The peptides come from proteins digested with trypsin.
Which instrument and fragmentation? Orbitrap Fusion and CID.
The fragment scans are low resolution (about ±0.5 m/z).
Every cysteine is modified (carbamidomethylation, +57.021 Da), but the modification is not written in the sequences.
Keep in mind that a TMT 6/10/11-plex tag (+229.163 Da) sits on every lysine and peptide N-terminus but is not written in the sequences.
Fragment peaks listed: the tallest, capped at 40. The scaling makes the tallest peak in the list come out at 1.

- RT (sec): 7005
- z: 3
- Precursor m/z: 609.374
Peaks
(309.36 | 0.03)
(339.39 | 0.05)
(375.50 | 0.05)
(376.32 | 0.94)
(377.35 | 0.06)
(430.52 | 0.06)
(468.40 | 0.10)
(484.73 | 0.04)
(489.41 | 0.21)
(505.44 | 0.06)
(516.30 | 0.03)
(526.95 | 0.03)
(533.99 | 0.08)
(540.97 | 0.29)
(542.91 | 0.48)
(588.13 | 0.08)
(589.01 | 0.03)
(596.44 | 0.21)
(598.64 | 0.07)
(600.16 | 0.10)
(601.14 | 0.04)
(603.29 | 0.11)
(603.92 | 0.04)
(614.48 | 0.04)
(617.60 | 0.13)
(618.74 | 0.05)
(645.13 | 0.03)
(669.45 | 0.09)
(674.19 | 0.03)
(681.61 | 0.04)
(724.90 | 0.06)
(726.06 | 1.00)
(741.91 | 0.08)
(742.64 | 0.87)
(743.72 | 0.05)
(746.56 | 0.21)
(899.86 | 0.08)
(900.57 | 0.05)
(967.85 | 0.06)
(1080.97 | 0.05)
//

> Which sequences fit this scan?
LSALQPQIEQLK (confidence 0.99)

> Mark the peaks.
309.36 = y3++; 376.32 = y1; 377.35 = y1 M+1; 489.41 = y2; 533.99 = y7-H2O++; 540.97 = b8++; 542.91 = y7++; 596.44 = b4-H2O or b9-H2O++; 614.48 = b4; 617.60 = y3; 618.74 = y3 M+1; 669.45 = b10++; 726.06 = b11++; 742.64 = b5 or y11++; 746.56 = y4; 967.85 = b7; 1080.97 = b8